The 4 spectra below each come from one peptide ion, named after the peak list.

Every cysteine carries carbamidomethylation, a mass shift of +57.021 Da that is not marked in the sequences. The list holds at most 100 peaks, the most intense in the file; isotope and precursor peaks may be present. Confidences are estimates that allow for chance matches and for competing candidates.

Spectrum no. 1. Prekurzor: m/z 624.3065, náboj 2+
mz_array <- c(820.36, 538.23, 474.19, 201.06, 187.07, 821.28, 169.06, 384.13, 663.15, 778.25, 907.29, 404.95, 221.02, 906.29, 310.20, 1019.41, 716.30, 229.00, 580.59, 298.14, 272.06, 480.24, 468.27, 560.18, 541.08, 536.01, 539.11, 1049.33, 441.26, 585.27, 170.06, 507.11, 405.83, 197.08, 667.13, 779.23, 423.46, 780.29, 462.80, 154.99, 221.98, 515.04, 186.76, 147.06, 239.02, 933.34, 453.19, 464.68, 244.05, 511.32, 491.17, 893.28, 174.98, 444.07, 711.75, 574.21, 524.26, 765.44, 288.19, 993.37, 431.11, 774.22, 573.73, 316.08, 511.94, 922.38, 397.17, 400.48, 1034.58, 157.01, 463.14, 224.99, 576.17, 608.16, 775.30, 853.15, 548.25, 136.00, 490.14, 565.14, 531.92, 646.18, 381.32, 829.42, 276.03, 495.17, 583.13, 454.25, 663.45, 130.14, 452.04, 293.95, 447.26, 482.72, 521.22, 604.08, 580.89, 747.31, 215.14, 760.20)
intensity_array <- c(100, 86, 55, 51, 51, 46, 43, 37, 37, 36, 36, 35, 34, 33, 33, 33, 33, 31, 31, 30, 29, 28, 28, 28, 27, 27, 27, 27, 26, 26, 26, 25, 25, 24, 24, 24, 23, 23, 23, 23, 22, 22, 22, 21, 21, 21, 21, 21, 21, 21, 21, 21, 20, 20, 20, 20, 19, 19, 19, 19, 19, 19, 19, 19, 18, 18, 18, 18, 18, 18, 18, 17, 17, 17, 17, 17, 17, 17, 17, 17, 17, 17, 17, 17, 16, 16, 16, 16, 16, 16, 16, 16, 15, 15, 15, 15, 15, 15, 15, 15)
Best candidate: DLIQDCNTIR 90%
Mass error: +0.7 ppm
Protein: Radical SAM (Tery_0485, Q118Y3)
Annotation: y1 +R = 174.98; y2 +I = 288.19; y5 +CNT = 663.15; y6 +D = 778.25; y7 +Q = 906.29; y8 +I = 1019.41; b2 +DL = 229.00; b5 +IQD = 585.27; y1-18 = 157.01; y5-17 = 646.18; y6-18 = 760.20; b4-17 = 453.19; a2 = 201.06; y6 isotope = 779.23

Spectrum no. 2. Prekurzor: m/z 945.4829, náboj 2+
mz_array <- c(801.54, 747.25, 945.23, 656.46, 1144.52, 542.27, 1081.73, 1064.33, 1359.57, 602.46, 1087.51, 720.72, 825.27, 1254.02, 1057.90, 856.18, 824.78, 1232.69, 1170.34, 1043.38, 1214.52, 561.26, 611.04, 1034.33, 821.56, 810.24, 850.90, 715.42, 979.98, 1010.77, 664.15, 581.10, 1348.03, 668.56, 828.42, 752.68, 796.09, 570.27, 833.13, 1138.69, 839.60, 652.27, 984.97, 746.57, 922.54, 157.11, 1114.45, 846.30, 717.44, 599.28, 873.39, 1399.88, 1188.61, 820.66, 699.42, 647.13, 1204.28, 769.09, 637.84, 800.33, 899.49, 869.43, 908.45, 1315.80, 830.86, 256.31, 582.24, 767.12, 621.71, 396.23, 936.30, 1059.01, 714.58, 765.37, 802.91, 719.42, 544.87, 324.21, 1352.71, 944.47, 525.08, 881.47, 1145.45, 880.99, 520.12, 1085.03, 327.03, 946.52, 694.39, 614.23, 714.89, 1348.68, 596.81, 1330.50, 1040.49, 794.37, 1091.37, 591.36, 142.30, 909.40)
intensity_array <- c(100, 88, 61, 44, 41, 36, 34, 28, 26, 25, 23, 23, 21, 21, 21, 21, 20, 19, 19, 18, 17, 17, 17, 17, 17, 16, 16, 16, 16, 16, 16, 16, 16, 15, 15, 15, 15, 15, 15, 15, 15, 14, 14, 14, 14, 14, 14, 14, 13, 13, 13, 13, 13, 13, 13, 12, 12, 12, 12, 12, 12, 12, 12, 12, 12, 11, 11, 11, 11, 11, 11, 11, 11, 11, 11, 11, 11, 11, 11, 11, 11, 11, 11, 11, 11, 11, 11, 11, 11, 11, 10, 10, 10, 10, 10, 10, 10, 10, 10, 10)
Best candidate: GASSSDLKGSLSGNSPALNK 90%
Mass error: +1.2 ppm
Protein: Phycobilisome linker polypeptide (Tery_4104, Q10XB2)
Annotation: y5 = 542.27; y8 +GNS = 800.33; y11 +SLS = 1087.51; y12 +G = 1144.52; y18^2 = 881.47; b15 = 1348.68; y9-18 = 869.43; b10-17 = 873.39; b15-18 = 1330.50; precursor-18^2 = 936.30; y12 isotope = 1145.45

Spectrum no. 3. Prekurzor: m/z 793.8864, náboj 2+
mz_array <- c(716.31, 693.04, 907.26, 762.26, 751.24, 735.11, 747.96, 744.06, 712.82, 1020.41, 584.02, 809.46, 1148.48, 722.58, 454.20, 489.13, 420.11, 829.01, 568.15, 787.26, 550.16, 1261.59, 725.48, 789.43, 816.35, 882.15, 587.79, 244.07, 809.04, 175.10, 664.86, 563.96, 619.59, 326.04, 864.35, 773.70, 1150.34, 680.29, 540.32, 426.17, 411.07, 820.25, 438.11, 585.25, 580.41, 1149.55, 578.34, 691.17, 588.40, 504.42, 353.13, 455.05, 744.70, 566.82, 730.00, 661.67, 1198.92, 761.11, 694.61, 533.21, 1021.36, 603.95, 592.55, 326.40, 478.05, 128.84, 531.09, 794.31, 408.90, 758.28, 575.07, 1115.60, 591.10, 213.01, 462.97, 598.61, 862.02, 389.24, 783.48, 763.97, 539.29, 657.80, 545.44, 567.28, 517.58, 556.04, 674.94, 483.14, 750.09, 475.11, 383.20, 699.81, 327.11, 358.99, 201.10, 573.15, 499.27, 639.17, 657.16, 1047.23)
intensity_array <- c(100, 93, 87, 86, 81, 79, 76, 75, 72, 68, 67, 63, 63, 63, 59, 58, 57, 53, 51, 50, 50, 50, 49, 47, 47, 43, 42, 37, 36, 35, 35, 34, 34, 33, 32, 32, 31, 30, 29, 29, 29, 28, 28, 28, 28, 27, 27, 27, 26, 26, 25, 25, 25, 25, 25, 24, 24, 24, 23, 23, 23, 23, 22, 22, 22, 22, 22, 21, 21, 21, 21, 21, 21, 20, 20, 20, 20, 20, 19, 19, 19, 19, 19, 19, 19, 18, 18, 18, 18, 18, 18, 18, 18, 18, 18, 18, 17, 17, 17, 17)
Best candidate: IPDLGAISESDAQDR 90%
Mass error: -0.1 ppm
Protein: TPR repeat (Tery_4301, Q10WS8)
Annotation: y1 +R = 175.10; y4 +AQD = 489.13; y6 +SD = 691.17; y7 +E = 820.25; y8 +S = 907.26; y8^2 = 454.20; y9 +I = 1020.41; y11 +GA = 1148.48; y12 +L = 1261.59; b3 +IPD = 326.04; b6 +LGA = 567.28; b7 +I = 680.29; a6 = 539.29; y9 isotope = 1021.36; y11 isotope = 1149.55

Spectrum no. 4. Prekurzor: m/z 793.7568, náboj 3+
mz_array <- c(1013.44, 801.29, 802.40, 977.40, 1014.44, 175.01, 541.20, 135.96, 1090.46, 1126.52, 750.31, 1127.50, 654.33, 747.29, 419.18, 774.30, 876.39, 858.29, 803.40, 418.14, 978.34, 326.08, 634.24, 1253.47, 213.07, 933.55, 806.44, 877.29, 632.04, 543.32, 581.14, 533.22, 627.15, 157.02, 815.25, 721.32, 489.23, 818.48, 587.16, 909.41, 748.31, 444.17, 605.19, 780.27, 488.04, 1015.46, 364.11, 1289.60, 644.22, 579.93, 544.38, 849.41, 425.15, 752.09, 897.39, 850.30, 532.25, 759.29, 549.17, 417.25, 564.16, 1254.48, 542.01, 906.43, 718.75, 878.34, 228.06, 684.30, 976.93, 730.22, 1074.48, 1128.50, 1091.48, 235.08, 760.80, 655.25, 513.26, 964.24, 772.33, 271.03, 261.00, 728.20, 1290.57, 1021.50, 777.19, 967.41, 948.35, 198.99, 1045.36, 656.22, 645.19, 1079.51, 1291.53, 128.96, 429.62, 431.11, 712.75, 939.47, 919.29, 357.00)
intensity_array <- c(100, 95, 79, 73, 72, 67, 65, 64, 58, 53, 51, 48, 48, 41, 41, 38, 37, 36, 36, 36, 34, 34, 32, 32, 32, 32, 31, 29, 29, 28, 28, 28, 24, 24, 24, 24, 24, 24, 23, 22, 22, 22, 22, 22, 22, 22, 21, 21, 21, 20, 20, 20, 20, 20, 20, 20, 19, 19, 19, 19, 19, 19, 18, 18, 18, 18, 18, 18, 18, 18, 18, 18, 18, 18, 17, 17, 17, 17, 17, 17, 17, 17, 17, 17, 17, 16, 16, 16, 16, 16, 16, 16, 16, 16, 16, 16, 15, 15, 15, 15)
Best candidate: RVLGDIFPDLYLTELTDKDR 99%
Mass error: +0.2 ppm
Annotation: y1 +R = 175.01; y3 +KD = 418.14; y4 +D = 533.22; y5 +T = 634.24; y6 +L = 747.29; y7 +E = 876.39; y8 +T = 977.40; y9 +L = 1090.46; y10 +Y = 1253.47; y10^2 = 627.15; y11^2 +L = 684.30; b5 = 541.20; b5^2 = 271.03; b6 +I = 654.33; b7 +F = 801.29; b9 +PD = 1013.44; b10 +L = 1126.52; b11 +Y = 1289.60; y1-18 = 157.02; a2 = 228.06; a5 = 513.26; a1 or b2^2 = 128.96; immonium Y = 135.96; b5 isotope = 542.01; b6 isotope = 655.25; y6 isotope = 748.31; y8 isotope = 978.34; b9 isotope = 1014.44; y9 isotope = 1091.48; y10 isotope = 1254.48; b11 isotope = 1290.57

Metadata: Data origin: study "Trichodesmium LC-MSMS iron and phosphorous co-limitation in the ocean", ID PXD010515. This sample is of Trichodesmium erythraeum IMS101 origin. The sample: strain: IMS101. Digest: trypsin. Acquisition was done on Orbitrap Fusion. Fragment tolerance: 0.5 m/z.